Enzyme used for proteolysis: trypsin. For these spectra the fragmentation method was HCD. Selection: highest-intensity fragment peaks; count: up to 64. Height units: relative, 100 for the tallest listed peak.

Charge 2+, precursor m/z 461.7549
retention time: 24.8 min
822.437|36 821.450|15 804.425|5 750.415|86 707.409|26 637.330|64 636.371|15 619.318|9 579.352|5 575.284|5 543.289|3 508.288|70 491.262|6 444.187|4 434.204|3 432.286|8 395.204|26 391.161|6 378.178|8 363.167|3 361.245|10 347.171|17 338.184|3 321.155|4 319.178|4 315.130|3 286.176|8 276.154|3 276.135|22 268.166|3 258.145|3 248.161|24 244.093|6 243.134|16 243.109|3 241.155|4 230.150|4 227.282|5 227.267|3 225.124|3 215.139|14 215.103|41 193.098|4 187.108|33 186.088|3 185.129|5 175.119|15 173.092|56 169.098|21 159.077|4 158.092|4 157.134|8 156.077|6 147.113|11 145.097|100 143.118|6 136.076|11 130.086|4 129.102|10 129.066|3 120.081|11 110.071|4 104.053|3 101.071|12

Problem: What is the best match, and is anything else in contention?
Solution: TALELGYR
Confidence: 99%

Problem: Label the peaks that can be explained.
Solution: Imm-Y = 136.076; a2 = 145.097; internal-AL-28 = 157.134; y1-17 = 158.092; b2 = 173.092; y1 = 175.119; internal-AL = 185.129; internal-LE-28 = 215.139; internal-LE-18 = 225.124; internal-LE = 243.134; b3-18 = 268.166; b3 = 286.176; y2-17 = 321.155; y2 = 338.184; y3-17 = 378.178; y3 = 395.204; y4-17 = 491.262; y4 = 508.288; y5-18 = 619.318; y5 = 637.330; y6 = 750.415; y7-17 = 804.425; y7 = 821.450
Another precursor seems to contribute: VDAGFAITK, 2+, precursor 461.26. Ions: y1 = 147.113; b2 = 215.103; y2 = 248.161; y3 = 361.245; y5 = 579.352; y6 = 636.371; y7 = 707.409; y8 = 822.437